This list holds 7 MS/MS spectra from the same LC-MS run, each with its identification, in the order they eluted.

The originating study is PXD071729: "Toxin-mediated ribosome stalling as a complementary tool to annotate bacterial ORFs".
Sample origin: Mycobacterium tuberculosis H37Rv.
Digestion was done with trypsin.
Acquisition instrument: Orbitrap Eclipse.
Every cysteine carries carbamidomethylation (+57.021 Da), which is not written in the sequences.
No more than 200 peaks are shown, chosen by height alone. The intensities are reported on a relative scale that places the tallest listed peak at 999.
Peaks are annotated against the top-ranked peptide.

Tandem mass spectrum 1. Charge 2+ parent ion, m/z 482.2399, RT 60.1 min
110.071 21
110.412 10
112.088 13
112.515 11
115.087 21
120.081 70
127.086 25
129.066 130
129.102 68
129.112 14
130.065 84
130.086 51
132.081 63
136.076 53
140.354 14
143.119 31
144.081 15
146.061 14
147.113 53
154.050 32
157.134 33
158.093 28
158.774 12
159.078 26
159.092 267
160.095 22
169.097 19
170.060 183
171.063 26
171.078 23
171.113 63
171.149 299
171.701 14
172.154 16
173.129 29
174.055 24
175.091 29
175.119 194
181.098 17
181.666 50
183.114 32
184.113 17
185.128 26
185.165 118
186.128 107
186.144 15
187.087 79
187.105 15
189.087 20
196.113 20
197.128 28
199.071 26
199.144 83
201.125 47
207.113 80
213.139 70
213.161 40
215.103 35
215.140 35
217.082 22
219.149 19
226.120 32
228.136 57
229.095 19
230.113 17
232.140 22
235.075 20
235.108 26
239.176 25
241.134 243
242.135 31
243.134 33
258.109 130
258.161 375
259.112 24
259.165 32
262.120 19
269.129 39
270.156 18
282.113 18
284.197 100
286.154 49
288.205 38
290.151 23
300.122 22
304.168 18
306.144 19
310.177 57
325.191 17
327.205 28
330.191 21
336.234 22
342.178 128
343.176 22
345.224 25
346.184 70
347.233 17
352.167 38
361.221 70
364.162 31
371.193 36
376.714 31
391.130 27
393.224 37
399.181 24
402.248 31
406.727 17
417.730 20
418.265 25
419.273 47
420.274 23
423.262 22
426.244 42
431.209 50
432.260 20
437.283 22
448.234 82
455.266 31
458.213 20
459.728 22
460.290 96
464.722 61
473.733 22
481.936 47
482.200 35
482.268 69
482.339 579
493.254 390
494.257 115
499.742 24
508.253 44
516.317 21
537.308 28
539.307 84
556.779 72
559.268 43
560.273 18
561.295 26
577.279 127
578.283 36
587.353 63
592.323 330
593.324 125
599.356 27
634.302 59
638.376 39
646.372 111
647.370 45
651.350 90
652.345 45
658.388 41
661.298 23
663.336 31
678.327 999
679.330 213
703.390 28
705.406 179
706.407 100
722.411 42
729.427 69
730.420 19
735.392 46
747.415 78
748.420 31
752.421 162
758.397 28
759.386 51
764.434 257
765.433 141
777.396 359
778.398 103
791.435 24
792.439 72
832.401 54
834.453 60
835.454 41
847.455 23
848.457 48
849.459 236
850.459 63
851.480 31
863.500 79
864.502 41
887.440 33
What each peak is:
  175.119 y1
  288.205 y2
  448.234 y3
  577.279 y4
  678.327 y5
  777.396 y6
  286.154 b2
  158.093 y1-NH3
  431.209 y3-NH3
  559.268 y4-H2O
  661.298 y5-NH3
  759.386 y6-H2O
  258.161 a2
  473.733 precursor-NH3^2
  391.130 internal-TEC
  112.088 immonium R-NH3
  159.092 immonium W
  160.095 immonium W+i
  259.165 a2+i
  560.273 y4-H2O+i
  578.283 y4+i
  679.330 y5+i
  778.398 y6+i
Putative IDs:
1) WVTECLR, probability 99%
From protein: Hydroxymethylpyrimidine/phosphomethylpyrimidine kinase (thiD, P9WG77)
Further peaks fit a co-eluting peptide: GAELVFNGR/2 at m/z 481.76, with b2 129.066, y2 232.140, b3 258.109, y3 346.184, b4 371.193, y4 493.254, y5 592.323, y6 705.406, y7 834.453

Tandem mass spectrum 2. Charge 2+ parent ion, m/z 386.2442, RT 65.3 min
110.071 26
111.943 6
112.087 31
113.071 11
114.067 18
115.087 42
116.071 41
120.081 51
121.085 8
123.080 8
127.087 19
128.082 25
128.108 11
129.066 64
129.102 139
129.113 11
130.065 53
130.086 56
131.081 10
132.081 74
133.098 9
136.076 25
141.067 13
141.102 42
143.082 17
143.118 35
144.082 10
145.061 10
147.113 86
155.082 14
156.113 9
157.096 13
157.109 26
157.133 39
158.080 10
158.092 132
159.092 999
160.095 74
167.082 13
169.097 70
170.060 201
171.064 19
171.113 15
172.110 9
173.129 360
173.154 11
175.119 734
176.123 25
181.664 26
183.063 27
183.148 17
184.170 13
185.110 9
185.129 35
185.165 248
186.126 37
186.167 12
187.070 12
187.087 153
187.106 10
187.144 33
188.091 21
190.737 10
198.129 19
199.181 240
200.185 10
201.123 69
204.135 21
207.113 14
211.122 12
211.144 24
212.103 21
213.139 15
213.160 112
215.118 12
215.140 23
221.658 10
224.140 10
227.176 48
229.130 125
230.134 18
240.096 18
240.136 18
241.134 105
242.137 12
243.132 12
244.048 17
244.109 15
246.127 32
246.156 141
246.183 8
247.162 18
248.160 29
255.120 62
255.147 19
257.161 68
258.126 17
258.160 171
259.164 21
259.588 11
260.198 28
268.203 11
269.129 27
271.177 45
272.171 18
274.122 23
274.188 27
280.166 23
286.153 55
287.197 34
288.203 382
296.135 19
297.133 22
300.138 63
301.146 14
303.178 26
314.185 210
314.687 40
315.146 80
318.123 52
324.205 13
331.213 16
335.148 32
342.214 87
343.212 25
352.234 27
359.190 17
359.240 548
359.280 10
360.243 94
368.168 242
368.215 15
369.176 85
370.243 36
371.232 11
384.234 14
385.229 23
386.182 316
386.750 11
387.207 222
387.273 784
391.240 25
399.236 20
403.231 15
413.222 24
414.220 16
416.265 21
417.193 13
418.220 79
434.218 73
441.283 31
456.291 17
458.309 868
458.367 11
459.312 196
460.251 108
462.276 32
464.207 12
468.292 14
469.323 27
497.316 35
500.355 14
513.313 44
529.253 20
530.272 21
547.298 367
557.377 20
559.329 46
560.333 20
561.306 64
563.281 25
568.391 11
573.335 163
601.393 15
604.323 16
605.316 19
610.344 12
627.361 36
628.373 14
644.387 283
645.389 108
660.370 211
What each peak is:
  147.113 y1
  260.198 y2
  391.240 y3
  462.276 y4
  559.329 y5
  280.166 y5^2
  213.160 b2
  129.102 y1-H2O
  130.086 y1-NH3
  185.165 a2
  186.167 a2+i
  560.333 y5+i
Putative IDs:
1) VLPAMLK, probability 90%
From protein: Uncharacterized protein Rv2305 (Rv2305, P9WLD1)
Further peaks fit a co-eluting peptide: GAWVLAR/2 at m/z 386.73, with b2 129.066, y1 175.119, y2 246.156, b3 315.146, y3 359.240, y4 458.309, y5 644.387

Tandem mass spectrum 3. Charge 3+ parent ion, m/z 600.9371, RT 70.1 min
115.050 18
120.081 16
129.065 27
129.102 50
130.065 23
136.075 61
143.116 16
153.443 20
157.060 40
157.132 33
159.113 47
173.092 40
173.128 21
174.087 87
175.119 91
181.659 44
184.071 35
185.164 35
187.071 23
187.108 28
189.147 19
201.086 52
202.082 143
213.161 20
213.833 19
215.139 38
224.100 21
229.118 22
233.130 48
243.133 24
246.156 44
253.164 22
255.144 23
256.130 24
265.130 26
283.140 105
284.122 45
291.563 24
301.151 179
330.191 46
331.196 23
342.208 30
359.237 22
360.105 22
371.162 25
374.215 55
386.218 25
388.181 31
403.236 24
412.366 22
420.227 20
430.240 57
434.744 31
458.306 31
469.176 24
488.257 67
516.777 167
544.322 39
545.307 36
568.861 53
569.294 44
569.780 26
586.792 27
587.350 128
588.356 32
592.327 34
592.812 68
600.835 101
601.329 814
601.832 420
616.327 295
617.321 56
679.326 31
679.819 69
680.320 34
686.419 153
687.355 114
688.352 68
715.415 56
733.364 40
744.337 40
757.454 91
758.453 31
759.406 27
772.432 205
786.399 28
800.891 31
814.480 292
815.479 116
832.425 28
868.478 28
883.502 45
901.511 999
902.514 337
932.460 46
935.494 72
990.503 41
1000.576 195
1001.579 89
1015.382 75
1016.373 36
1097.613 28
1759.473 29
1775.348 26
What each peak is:
  175.119 y1
  374.215 y3
  488.257 y4
  687.355 y7
  1015.382 b9
  136.075 immonium Y
  688.352 y7+i
Putative IDs:
1) YGYGWADSDVAGANAQR, probability 90%
From protein: Iron-sulfur cluster assembly SufBD family protein Rv1461 (Rv1461, P9WFP7)
Further peaks fit a co-eluting peptide: NSVSGAVEVLAR/2 at m/z 601.33, with b2 202.082, y2 246.156, b3 301.151, b4 388.181, y4 458.306, y5 587.350, y6 686.419, y7 757.454, y8 814.480, y9 901.511, y10 1000.576

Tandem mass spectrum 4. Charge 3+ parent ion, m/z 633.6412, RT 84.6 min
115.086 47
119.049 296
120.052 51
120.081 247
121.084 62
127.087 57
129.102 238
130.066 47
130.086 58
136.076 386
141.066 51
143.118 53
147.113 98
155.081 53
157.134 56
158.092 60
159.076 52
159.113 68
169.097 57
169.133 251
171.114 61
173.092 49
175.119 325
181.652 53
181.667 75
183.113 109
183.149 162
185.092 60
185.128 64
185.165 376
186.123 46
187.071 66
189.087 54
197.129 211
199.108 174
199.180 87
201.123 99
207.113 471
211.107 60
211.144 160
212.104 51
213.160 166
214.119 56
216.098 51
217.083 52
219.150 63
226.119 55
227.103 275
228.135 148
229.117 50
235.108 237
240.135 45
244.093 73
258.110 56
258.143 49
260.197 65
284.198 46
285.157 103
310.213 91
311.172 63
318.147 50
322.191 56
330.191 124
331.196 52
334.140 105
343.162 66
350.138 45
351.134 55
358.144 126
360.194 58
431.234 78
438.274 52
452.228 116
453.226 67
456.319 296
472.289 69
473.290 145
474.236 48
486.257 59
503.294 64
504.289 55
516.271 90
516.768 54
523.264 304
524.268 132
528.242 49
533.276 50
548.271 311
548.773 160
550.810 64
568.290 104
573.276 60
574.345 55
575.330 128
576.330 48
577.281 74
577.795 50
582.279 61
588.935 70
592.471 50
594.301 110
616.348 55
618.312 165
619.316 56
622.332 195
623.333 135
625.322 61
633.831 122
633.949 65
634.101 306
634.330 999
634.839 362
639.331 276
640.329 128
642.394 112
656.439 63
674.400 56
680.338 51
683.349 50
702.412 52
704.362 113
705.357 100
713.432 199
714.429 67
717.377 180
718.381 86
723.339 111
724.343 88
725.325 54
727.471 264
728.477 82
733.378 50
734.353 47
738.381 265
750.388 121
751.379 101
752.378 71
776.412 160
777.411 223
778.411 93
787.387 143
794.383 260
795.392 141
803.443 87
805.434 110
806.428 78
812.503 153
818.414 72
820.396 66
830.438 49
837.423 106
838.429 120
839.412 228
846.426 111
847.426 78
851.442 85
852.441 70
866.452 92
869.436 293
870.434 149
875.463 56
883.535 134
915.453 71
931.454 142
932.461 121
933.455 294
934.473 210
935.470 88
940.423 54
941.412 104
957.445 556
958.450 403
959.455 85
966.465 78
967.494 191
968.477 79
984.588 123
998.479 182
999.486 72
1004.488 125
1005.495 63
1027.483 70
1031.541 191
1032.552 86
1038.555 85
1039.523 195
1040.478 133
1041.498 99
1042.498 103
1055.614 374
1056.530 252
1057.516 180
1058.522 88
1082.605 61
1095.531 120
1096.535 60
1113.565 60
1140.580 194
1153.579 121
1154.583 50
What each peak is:
  175.119 y1
  452.228 y3
  523.264 y4
  622.332 y5
  750.388 y6
  837.423 y7
  211.144 b2
  931.454 b9
  158.092 y1-NH3
  820.396 y7-NH3
  183.149 a2
  136.076 immonium Y
  524.268 y4+i
  623.333 y5+i
  932.461 b9+i
Putative IDs:
1) IPSEYGGLNMSQVAYNR, probability 90%
From protein: Probable acyl-CoA dehydrogenase FadE10 (fadE10, P9WQF7)

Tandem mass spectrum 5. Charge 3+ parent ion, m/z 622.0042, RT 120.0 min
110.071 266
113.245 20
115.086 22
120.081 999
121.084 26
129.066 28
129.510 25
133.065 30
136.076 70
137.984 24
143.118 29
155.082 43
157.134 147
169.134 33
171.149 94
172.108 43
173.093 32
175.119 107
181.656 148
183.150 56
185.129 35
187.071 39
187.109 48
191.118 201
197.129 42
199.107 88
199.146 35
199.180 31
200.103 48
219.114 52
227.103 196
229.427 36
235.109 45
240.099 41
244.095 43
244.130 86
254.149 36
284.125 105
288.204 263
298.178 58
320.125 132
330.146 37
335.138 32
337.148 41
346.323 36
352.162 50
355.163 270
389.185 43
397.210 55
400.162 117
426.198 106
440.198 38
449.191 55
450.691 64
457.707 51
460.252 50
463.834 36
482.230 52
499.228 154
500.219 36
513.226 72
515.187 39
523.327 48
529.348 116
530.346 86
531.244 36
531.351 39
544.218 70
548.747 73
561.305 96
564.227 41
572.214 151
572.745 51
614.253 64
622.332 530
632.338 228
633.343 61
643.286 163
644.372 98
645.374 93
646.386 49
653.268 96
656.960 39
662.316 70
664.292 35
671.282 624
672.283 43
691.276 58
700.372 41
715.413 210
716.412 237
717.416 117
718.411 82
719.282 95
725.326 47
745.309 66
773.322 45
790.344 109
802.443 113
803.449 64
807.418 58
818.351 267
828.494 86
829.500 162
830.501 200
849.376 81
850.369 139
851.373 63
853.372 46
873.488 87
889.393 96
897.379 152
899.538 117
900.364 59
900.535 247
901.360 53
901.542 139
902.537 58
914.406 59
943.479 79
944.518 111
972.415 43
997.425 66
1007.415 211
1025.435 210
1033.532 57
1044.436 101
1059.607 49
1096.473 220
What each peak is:
  175.119 y1
  288.204 y2
  460.252 y4
  561.305 y5
  632.338 y6
  802.443 y8
  873.488 y9
  944.518 y10
  199.146 b2
  171.149 a2
  120.081 immonium F
  121.084 immonium F+i
  633.343 y6+i
  803.449 y8+i
Putative IDs:
1) VVGAFFDAIAAGIATGDIR, probability 99%
From protein: HTH-type transcriptional regulator Rv1816 (Rv1816, P9WMC9)

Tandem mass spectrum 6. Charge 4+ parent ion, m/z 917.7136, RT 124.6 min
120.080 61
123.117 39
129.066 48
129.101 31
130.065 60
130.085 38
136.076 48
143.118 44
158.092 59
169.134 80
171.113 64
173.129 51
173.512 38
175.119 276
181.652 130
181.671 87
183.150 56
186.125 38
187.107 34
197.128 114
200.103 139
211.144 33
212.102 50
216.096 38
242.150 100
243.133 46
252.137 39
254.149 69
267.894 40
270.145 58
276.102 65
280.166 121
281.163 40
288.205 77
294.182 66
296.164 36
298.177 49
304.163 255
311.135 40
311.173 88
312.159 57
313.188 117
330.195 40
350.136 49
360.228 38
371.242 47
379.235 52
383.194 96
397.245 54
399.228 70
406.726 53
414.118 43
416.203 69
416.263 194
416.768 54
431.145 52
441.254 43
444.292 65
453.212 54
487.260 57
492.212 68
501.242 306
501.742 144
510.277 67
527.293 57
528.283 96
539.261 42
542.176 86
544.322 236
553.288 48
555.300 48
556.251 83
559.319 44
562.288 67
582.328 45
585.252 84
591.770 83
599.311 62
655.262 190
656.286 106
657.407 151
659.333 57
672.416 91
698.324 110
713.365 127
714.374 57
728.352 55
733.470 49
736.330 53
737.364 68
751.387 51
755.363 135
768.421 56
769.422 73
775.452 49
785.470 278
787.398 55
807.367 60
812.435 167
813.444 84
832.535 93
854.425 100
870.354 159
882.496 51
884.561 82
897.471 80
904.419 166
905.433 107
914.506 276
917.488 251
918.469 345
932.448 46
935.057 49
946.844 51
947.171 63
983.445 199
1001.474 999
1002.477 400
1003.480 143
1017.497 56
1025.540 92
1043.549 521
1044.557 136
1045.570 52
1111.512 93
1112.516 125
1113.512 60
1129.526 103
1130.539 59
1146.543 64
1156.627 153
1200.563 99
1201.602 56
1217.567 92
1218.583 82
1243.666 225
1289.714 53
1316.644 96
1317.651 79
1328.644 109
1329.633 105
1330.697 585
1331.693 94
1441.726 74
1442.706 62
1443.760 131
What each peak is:
  175.119 y1
  304.163 y2
  736.330 y6
  807.367 y7
  904.419 y8
  1001.474 y9
  501.242 y9^2
  1129.526 y10
  1200.563 y11
  1328.644 y13
  1441.726 y14
  171.113 b2
  399.228 b4
  562.288 b5
  659.333 b6
  1146.543 b11
  1217.567 b12
  1316.644 b13
  158.092 y1-NH3
  1111.512 y10-H2O
  1112.516 y10-NH3
  854.425 y17-H2O^2
  143.118 a2
  200.103 internal-GAA
  242.150 internal-LGA
  280.166 internal-PVT-H2O
  298.177 internal-PVT
  313.188 internal-LGAA
  383.194 internal-PLGD
  397.245 internal-VPVT
  528.283 internal-PVTVM
  585.252 internal-PLGDSD
  136.076 immonium Y
  501.742 y9^2+i
  1002.477 y9+i
  1003.480 y9+2i
  1113.512 y10-NH3+i
  1130.539 y10+i
  1317.651 b13+i
Putative IDs:
1) AVLDYPLGDSDAVVPVTVMANVLGAAQPPAMSVDER, probability 90%
From protein: N5-carboxyaminoimidazole ribonucleotide synthase (purK, P9WHL9)

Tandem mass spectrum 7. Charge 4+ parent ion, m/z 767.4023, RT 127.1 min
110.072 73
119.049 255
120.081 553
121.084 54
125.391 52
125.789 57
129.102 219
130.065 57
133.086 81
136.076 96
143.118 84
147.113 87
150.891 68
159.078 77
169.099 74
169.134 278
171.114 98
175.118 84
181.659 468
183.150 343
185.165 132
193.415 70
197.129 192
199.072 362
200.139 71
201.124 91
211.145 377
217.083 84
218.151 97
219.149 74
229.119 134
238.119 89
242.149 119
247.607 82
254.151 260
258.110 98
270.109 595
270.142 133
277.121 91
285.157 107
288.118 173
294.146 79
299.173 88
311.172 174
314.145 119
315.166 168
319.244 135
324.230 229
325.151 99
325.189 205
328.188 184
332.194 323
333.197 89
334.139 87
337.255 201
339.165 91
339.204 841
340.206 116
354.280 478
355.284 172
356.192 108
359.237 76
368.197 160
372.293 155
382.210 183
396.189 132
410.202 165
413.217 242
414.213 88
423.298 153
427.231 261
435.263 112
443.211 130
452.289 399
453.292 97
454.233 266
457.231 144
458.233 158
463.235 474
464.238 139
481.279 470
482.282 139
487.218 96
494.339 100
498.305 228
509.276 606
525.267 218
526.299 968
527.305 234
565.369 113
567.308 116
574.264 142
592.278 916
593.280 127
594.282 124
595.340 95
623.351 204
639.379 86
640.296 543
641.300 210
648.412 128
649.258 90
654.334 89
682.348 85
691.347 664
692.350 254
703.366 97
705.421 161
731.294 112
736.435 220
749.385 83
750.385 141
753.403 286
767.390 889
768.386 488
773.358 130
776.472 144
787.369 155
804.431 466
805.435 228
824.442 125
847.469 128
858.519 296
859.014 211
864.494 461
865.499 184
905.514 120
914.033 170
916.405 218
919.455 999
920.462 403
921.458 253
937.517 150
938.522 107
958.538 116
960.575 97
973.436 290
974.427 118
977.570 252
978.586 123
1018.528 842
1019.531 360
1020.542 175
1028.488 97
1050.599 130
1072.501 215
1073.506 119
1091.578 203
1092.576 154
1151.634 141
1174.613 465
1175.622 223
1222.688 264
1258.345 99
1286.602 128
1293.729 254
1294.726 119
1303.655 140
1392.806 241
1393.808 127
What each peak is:
  147.113 y1
  218.151 y2
  332.194 y3
  463.235 y4
  592.278 y5
  691.347 y6
  804.431 y7
  919.455 y8
  1018.528 y9
  1174.613 y11
  1303.655 y12
  171.114 b2
  242.149 b3
  356.192 b4
  427.231 b5
  526.299 b6
  623.351 b7
  736.435 b8
  864.494 b9
  977.570 b10
  129.102 y1-H2O
  200.139 y2-H2O
  201.124 y2-NH3
  315.166 y3-NH3
  574.264 y5-H2O
  339.165 b4-NH3
  410.202 b5-NH3
  509.276 b6-NH3
  847.469 b9-NH3
  143.118 a2
  498.305 a6
  254.151 internal-PVG
  258.110 internal-GAE
  285.157 internal-NAV
  314.145 internal-GANA
  325.189 internal-PVGA
  328.188 internal-VDL
  334.139 internal-ADF
  339.204 internal-PIQ
  382.210 internal-NAVP
  452.289 internal-PIQL
  454.233 internal-PVGAE
  457.231 internal-DLVE
  525.267 internal-PVGAEA
  648.412 internal-PIQLPV
  120.081 immonium F
  121.084 immonium F+i
  333.197 y3+i
  340.206 internal-PIQ+i
  453.292 internal-PIQL+i
  464.238 y4+i
  527.305 b6+i
  593.280 y5+i
  692.350 y6+i
  805.435 y7+i
  865.499 b9+i
  920.462 y8+i
  921.458 y8+2i
  1019.531 y9+i
  1020.542 y9+2i
  1175.622 y11+i
Putative IDs:
1) LGANAVPIQLPVGAEADFEGVVDLVEMNAK, probability 99%
From protein: Elongation factor G (fusA, P9WNM7)